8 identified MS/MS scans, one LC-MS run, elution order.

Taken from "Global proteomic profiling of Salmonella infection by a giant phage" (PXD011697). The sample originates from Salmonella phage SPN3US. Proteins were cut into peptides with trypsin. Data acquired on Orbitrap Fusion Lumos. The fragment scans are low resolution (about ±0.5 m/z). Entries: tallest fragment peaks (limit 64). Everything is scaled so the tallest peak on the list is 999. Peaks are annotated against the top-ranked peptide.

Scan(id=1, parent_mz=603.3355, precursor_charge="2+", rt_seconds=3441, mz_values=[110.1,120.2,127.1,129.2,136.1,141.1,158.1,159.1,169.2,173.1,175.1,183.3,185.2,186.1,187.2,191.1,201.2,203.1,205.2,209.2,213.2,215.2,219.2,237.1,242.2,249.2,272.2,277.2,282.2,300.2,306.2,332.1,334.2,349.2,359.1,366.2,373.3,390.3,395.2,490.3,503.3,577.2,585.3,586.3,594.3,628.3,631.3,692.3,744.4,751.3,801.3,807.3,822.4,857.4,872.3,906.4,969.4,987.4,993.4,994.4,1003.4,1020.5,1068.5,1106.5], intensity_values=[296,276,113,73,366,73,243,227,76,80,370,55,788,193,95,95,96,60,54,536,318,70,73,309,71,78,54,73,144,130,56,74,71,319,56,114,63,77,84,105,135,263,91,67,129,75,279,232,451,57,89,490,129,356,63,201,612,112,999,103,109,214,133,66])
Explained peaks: 175.1 y_1 | 390.3 y_3 | 503.3 y_4 | 631.3 y_5 | 744.4 y_6 | 857.4 y_7 | 1020.5 y_8 | 349.2 b_3 | 332.1 b_3-NH3 | 158.1 a_2 or y_1-NH3 | 594.3 prec-H2O++ | 136.1 imm. Y
Match: NAYLLQLNTR
Probability: 99%
Protein match: Putative structural protein (SPN3US_0173, G5DER6); Position in protein: 163-172

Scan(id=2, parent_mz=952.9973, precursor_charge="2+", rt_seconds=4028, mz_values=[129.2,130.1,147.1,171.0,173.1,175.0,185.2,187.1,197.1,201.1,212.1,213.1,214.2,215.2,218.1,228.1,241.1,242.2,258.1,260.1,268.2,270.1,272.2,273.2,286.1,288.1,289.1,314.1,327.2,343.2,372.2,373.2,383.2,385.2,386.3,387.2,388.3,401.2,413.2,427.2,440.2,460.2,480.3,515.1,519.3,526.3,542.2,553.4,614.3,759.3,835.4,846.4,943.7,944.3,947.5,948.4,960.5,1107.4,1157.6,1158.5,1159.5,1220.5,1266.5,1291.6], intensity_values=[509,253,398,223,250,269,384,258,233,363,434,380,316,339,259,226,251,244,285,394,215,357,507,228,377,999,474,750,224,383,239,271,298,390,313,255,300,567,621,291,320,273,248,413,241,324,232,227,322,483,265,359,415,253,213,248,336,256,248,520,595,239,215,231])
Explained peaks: 147.1 y_1 | 460.2 y_4 | 1266.5 y_12 | 201.1 b_2 | 314.1 b_3 | 413.2 b_4 | 526.3 b_5 | 129.2 y_1-H2O | 372.2 y_3-NH3 | 173.1 a_2 | 286.1 a_3 | 943.7 prec-H2O++
Match: AEIVILSSSSDLTEAQNK
Probability: 90%
Protein match: N-acetyltransferase domain-containing protein (SPN3US_0191, G5DET4); Position in protein: 2-19

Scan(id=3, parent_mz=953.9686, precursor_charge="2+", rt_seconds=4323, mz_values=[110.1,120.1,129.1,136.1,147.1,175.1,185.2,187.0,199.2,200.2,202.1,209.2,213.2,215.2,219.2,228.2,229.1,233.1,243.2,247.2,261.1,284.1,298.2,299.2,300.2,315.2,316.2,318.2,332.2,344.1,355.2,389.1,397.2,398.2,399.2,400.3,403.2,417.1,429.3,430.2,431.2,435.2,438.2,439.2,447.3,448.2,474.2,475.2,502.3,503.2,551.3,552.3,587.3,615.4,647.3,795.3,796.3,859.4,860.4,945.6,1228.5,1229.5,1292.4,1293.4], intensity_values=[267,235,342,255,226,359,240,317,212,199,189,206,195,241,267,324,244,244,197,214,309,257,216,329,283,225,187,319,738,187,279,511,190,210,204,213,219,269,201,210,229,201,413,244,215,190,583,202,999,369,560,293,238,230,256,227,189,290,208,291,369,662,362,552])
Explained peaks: 147.1 y_1 | 1292.4 y_11 | 185.2 b_2 | 332.2 b_3 | 502.3 b_5 | 615.4 b_6 | 129.1 y_1-H2O | 474.2 a_5 | 587.3 a_6 | 417.1 y_3-NH3 or a_4 | 503.2 b_5 M+1
Match: IAM(ox)LGIPPSDM(ox)SIDWTK
Probability: 90%

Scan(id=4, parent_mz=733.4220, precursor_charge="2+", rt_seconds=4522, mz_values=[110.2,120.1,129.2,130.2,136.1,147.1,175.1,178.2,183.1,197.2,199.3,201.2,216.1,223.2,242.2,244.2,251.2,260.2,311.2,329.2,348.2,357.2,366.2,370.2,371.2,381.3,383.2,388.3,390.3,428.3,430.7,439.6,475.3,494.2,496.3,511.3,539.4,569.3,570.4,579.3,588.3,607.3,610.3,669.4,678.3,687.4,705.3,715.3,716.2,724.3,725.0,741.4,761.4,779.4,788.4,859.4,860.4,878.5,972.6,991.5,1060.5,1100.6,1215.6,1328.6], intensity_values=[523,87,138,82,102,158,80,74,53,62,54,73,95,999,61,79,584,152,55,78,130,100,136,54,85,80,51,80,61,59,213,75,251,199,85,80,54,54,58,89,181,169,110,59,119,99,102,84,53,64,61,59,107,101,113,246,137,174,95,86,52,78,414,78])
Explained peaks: 147.1 y_1 | 260.2 y_2 | 388.3 y_3 | 475.3 y_4 | 588.3 y_5 | 687.4 y_6 | 788.4 y_7 | 859.4 y_8 | 972.6 y_9 | 1100.6 y_10 | 1215.6 y_11 | 1328.6 y_12 | 251.2 b_2 | 366.2 b_3 | 494.2 b_4 | 607.3 b_5 | 678.3 b_6 | 779.4 b_7 | 390.3 b_7++ | 878.5 b_8 | 991.5 b_9 | 496.3 b_9++ | 129.2 y_1-H2O | 242.2 y_2-H2O | 370.2 y_3-H2O | 371.2 y_3-NH3 | 570.4 y_5-H2O | 669.4 y_6-H2O | 348.2 b_3-H2O | 761.4 b_7-H2O | 1060.5 b_10-H2O | 223.2 a_2 | 579.3 a_5 | 430.7 y_8++ or b_8-H2O++ | 724.3 prec-H2O++ | 860.4 y_8 M+1
Match: HIDQIATVLSQLK
Probability: 99%

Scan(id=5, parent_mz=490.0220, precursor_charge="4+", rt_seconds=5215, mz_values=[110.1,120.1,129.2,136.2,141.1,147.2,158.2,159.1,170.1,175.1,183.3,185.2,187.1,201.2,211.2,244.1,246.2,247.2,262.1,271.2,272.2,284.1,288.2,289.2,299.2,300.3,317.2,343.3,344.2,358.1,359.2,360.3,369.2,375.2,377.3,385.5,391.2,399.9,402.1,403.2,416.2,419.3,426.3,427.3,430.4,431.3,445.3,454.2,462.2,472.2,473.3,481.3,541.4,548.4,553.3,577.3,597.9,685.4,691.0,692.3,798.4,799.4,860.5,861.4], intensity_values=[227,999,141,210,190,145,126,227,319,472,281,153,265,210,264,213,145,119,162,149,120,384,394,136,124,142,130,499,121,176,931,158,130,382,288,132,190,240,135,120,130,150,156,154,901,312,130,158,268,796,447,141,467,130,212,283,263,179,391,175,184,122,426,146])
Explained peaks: 175.1 y_1 | 288.2 y_2 | 359.2 y_3 | 430.4 y_4 | 577.3 y_5 | 692.3 y_6 | 860.5 y_8 | 187.1 b_2 | 597.9 b_11++ | 691.0 b_13++ | 271.2 y_2-NH3 | 159.1 a_2 | 369.2 a_4 | 110.1 imm. H | 120.1 imm. F | 360.3 y_3 M+1 | 431.3 y_4 M+1 | 861.4 y_8 M+1
Match: ADLPLLSHHLPADFAALR
Probability: 99%

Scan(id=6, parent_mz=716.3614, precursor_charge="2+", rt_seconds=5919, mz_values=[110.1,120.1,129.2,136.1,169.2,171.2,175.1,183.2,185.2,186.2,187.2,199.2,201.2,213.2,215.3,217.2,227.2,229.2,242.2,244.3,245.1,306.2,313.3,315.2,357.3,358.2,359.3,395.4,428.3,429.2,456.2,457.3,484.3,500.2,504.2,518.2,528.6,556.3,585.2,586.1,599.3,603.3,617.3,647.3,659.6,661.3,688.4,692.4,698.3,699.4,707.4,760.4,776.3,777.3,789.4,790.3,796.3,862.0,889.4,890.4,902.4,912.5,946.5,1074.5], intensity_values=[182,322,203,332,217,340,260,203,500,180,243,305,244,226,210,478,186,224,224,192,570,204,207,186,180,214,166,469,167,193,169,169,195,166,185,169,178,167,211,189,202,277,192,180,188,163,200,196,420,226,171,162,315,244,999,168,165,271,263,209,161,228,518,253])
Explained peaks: 175.1 y_1 | 306.2 y_2 | 518.2 y_4 | 647.3 y_5 | 760.4 y_6 | 889.4 y_7 | 946.5 y_8 | 1074.5 y_9 | 245.1 b_2 | 358.2 b_3 | 500.2 y_4-H2O | 217.2 a_2 | 707.4 prec-H2O++
Match: DELQGELEIVMR
Probability: 99%

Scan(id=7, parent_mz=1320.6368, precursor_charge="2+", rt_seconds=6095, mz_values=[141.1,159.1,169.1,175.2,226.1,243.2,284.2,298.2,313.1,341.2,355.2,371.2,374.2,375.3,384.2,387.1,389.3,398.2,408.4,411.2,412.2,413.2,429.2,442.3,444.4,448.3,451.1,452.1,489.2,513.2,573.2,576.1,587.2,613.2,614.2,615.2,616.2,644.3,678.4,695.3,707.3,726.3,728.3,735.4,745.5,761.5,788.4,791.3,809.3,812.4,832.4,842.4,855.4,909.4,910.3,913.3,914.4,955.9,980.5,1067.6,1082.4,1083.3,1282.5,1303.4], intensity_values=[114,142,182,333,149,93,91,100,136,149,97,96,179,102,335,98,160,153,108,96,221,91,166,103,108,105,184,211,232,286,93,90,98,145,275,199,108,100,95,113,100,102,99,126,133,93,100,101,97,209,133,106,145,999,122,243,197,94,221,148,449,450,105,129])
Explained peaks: 175.2 y_1 | 389.3 y_3 | 573.2 y_5 | 644.3 y_6 | 812.4 y_8 | 909.4 y_9 | 980.5 y_10 | 1067.6 y_11 | 169.1 b_2 | 226.1 b_3 | 412.2 b_4 | 695.3 b_6 | 809.3 b_7 | 371.2 y_3-H2O | 791.3 b_7-H2O | 141.1 a_2 | 384.2 a_4 | 159.1 imm. W | 910.3 y_9 M+1
Match: APGWPWNDLTQC(cam)FSAPPAAAIVDR
Probability: 99%

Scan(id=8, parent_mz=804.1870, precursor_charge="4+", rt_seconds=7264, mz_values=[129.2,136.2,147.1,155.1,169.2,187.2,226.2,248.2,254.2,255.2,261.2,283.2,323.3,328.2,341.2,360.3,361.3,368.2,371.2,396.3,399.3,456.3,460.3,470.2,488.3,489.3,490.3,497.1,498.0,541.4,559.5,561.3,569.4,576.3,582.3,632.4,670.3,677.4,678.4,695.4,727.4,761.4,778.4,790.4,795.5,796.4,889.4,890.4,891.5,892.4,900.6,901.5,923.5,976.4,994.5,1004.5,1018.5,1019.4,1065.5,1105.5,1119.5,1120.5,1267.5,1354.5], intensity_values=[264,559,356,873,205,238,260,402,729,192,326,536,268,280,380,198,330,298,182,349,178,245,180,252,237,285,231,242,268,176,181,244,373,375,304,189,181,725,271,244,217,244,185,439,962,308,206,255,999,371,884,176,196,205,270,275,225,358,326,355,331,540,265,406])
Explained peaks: 147.1 y_1 | 261.2 y_2 | 360.3 y_3 | 489.3 y_4 | 576.3 y_5 | 677.4 y_6 | 790.4 y_7 | 891.5 y_8 | 1004.5 y_9 | 900.6 y_17++ | 328.2 b_3 | 399.3 b_4 | 456.3 b_5 | 569.4 b_6 | 670.3 b_7 | 727.4 b_8 | 923.5 b_10 | 994.5 b_11 | 498.0 b_11++ | 1065.5 b_12 | 129.2 y_1-H2O | 1354.5 b_28-H2O++ | 371.2 a_4 | 541.4 a_6 | 1105.5 y_10 or b_23++ | 136.2 imm. Y | 678.4 y_6 M+1 | 892.4 y_8 M+1
Match: LDVAGITGPVAAYSVPANIGELTLTLTSEVNK
Probability: 99%